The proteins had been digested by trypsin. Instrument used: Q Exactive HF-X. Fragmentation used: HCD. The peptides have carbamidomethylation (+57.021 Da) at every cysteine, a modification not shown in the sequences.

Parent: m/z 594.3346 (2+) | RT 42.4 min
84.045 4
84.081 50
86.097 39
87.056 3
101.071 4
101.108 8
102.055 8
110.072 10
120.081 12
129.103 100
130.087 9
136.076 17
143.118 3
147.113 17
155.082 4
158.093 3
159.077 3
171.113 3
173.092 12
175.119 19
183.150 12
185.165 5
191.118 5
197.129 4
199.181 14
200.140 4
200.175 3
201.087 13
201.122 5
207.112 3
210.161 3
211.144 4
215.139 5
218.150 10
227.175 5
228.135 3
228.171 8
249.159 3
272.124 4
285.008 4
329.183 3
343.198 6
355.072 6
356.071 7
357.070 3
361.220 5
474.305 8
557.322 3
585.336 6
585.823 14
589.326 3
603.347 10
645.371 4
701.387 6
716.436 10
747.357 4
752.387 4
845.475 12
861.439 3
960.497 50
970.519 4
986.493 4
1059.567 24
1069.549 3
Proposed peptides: no reliable match